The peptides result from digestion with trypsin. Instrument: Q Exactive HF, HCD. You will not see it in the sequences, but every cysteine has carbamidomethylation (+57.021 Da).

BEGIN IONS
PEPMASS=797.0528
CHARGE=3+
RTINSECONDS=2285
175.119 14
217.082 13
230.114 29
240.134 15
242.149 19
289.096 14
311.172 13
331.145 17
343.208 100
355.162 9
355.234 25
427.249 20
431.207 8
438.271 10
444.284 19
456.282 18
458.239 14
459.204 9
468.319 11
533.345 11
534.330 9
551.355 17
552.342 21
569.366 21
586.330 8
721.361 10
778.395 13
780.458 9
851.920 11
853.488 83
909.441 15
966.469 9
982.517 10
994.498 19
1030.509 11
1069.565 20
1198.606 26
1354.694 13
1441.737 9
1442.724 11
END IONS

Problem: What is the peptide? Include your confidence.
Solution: LGCAGLDFNSGVESQ[+0.9840]PGIKDPAR
Est. probability: 0.99

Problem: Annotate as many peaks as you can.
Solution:
ion	m/z
y3	343.208
y8	853.488
y11	1198.606
y10	1069.565
y8 2+	427.249
internal AGL	242.149
y19 2+	994.498
b3	331.145
y17 2+	909.441
y1	175.119
y4	458.239
internal GCA	289.096
y15 2+	778.395
internal ES	217.082
y13	1354.694
y16 2+	851.920
y9	982.517
y14 2+	721.361
b5	459.204
y14	1441.737
b19 2+	966.469
a5	431.207
y5	586.330

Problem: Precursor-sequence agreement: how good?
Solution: m/z calculated: 797.0533. Resulting error: -0.6 ppm.

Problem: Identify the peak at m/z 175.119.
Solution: m/z 175.119 represents y1, namely the last residue (R), charge 1+.